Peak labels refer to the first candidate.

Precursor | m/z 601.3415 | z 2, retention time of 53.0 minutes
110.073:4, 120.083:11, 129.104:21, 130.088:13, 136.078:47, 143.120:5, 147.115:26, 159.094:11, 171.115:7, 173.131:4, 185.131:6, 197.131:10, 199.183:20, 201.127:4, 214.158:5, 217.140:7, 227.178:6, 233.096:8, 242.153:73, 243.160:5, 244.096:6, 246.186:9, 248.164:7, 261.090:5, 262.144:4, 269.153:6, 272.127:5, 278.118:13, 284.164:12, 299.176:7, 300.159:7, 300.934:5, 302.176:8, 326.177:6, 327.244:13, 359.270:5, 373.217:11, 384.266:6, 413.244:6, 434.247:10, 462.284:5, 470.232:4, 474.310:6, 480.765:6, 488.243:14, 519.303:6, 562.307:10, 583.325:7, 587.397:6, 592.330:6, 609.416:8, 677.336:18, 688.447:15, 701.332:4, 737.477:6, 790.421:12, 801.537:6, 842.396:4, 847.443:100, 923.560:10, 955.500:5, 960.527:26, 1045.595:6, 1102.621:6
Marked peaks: 147.115 = y1; 248.164 = y2; 434.247 = y3; 562.307 = y4; 677.336 = y5; 790.421 = y6; 847.443 = y7; 960.527 = y8; 480.765 = y8^2; 242.153 = b3; 129.104 = y1-H2O; 130.088 = y1-NH3; 214.158 = a3; 592.330 = parent-H2O^2; 143.120 = GL-CO internal; 171.115 = GL internal; 199.183 = LI-CO internal; 227.178 = LI internal; 244.096 = DQ internal; 159.094 = Imm-W; 243.160 = b3 iso1
Sequence: AGLIGIDQWTK, probability 0.99
PTMs: none; Mass error: +15.1 ppm; Intensity explained: 53%; Backbone bonds with an ion: 8 of 10; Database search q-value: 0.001; Taxon: Brochothrix thermosphacta; Precursor neutral mass: 1200.668 Da; Cleavage: one end was not made by the enzyme; Residues the ladder does not order: A1-L3

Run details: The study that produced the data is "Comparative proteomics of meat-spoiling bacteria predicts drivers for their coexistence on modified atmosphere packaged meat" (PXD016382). The sample: material: bacterial cells; medium: meat simulation medium; time: exponential growth phase. Cleaved with trypsin. Fragmentation was carried out by HCD, with Q Exactive HF-X as the instrument.